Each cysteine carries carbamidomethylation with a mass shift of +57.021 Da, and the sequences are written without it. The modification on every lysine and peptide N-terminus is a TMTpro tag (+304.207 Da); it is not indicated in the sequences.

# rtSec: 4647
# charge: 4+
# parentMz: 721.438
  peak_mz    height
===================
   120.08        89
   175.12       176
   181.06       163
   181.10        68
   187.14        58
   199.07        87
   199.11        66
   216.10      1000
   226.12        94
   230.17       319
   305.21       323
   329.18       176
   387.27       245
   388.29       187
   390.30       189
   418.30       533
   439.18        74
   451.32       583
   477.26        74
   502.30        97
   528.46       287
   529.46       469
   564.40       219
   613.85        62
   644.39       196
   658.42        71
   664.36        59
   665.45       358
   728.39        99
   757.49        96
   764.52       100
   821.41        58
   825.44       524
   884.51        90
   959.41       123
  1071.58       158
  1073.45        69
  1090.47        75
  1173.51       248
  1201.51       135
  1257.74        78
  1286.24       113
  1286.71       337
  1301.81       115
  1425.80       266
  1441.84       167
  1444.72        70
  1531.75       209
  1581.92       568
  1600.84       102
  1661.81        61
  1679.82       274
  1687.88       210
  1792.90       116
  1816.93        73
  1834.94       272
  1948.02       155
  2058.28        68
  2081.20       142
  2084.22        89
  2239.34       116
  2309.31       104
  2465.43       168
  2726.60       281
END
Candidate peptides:
#1 LPEPQKPQVKPPEDIVR (confidence 0.99)
PTMs: only the fixed ones | Chemical formula: C113[13C]21H223N27[15N]6O35 | Monoisotopic mass: 2881.7211 Da | Share of listed intensity explained: 31% | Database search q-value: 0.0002 | Species: Mus musculus | Precursor neutral mass: 2881.723 Da
Peak identities: y1 175.12; intact tag 305.21; y3 387.27; a1 390.30; b1 418.30; int. PPED 439.18; y4 502.30; b3 644.39; int. PQK 658.42; y6 728.39; int. KPQV 757.49; y7 825.44; int. PEPQK 884.51; y8 1257.74; b6 1301.81; y11 1581.92; b10 2058.28; y14 2239.34; y16 2465.43

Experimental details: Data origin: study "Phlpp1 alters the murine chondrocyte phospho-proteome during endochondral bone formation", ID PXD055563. The specimen is from Mus musculus. Conditions of this sample: material: chondrocytes; extract: total protein (unenriched); fraction: 11. The proteins had been digested by trypsin. The measurements were made on Orbitrap Fusion Lumos.